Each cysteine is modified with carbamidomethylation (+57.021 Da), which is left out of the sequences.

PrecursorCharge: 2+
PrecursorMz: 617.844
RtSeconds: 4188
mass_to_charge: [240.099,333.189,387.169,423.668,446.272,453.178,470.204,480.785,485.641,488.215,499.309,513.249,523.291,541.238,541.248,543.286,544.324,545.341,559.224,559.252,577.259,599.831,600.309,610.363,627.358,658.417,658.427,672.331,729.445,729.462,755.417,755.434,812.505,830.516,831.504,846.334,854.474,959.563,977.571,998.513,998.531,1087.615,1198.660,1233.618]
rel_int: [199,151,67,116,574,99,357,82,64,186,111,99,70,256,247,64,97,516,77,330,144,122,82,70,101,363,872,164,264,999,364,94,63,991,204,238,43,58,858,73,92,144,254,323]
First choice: EQFTALVLASR, probability 0.99
Molecular formula: C55H91N15O17
Calculated mass: 1233.6717 Da
Intensity explained: 60%
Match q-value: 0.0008
Observed mass: 1233.673 Da
Order taken from the database: E1-Q2, A9-R11
Peak annotations: {"y7": 729.462, "y8": 830.516, "y6": 658.427, "y9": 977.571, "y4": 446.272, "y5": 545.341, "b5-H2O": 559.252, "b2-H2O": 240.099, "b4-H2O": 488.215, "b6-H2O": 672.331, "y3": 333.189, "b5": 577.259, "y10-H2O": 1087.615, "y10-H2O(2+)": 544.324, "y9-NH3(2+)": 480.785, "b3-H2O": 387.169, "y8-H2O": 812.505, "y9-H2O": 959.563}

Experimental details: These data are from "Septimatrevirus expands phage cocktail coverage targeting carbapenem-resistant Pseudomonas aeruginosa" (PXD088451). Digest: trypsin. Mass spectrometer used: timsTOF HT.